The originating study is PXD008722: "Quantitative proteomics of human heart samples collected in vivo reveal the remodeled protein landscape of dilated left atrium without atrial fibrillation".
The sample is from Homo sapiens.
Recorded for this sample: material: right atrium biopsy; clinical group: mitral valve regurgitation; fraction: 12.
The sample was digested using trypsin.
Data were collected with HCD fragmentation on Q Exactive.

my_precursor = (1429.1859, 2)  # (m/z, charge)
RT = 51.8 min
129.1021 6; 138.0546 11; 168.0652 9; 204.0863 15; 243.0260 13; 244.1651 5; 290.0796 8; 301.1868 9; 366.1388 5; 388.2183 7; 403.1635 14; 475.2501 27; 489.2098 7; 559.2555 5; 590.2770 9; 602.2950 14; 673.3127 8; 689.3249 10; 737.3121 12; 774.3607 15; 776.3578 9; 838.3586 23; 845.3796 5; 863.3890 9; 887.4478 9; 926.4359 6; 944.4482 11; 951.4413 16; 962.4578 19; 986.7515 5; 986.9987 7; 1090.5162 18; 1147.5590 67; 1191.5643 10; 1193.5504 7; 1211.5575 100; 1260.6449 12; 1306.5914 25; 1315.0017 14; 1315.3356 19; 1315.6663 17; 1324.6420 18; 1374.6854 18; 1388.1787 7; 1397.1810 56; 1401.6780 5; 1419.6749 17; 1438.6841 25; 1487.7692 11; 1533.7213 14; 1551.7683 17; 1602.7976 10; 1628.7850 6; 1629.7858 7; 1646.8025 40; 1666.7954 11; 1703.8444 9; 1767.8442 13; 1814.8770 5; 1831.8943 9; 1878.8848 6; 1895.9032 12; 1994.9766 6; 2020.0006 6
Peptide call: AKC(cam)ELSSSVQTDINLPYLTM(ox)DSSGPK
How sure: 99%
PTMs: carbamidomethylation on C3 and oxidation on M20 | Theoretical neutral mass: 2856.3521 Da | Backbone bonds with an ion: 20 of 25 | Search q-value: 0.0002 | Source protein: Stress-70 protein, mitochondrial (HSPA9, P38646) | Measured neutral mass: 2856.357 Da
Annotation:
mz,ion
129.1021,y1-H2O
244.1651,y2
290.0796,internal-C(cam)E
301.1868,y3
388.2183,y4
403.1635,internal-C(cam)EL
475.2501,y5
489.2098,b4
590.2770,y6
602.2950,b5
673.3127,y7-CH4SO
689.3249,b6
737.3121,y7
774.3607,y8-CH4SO
776.3578,b7
838.3586,y8
845.3796,b8-H2O
863.3890,b8
887.4478,y9-CH4SO
944.4482,b9-H2O
951.4413,y9
962.4578,b9
1090.5162,b10
1147.5590,y11-CH4SO
1191.5643,b11
1193.5504,y11-H2O
1211.5575,y11
1260.6449,y12-CH4SO
1306.5914,b12
1324.6420,y12
1374.6854,y13-CH4SO
1397.1810,parent-CH4SO^2+
1419.6749,b13
1438.6841,y13
1487.7692,y14-CH4SO
1533.7213,b14
1551.7683,y14
1602.7976,y15-CH4SO
1628.7850,b15-H2O
1629.7858,b15-NH3
1646.8025,b15
1666.7954,y15
1703.8444,y16-CH4SO
1767.8442,y16
1831.8943,y17-CH4SO
1878.8848,y17-NH3
1895.9032,y17
1994.9766,y18
2020.0006,b18